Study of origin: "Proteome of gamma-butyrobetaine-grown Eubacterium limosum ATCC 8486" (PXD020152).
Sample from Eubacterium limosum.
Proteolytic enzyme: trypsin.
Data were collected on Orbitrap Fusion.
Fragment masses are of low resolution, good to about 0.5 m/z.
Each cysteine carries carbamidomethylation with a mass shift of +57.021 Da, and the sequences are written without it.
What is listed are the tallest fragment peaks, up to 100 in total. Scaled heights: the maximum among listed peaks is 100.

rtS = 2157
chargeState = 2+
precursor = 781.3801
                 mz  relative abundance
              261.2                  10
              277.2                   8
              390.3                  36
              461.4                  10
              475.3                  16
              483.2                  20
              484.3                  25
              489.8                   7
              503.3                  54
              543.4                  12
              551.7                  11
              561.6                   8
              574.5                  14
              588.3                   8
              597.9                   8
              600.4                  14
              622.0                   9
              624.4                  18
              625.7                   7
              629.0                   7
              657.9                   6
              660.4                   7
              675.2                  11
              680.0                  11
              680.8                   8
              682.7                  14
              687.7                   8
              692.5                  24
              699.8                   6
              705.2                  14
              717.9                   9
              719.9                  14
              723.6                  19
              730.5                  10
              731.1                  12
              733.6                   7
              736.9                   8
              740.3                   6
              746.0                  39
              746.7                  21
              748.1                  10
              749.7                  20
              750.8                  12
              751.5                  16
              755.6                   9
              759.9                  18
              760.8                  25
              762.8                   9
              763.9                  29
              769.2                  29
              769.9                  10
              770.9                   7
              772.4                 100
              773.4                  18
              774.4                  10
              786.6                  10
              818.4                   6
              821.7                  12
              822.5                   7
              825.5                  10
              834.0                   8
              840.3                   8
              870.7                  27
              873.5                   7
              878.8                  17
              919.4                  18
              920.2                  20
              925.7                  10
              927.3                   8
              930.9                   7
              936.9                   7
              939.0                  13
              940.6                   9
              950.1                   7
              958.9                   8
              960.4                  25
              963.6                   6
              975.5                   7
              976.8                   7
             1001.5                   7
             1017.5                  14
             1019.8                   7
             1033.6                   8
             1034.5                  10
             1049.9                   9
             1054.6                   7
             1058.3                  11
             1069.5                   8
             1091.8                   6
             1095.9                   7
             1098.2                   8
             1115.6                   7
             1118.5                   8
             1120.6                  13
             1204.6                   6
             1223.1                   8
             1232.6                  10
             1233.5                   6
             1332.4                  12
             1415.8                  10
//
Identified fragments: y2 +NK (261.2); y5 +DTF (624.4); y6 +V (723.6); y7 +F (870.7); y8 +F (1017.5); y9 +T (1118.5); y10 +N (1232.6); b6 (692.5); b12 (1415.8); y3-H2O (390.3); precursor-H2O^2+ (772.4); y10 isotope (1233.5)
Putative peptide: DTLNTFFVDTFNK
How sure: confident
Chemical formula: C72H104N16O23
Error: -0.2 ppm
Bond coverage: 8 of 12
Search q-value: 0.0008
Protein's organism: Eubacterium limosum
Neutral mass: 1560.746 Da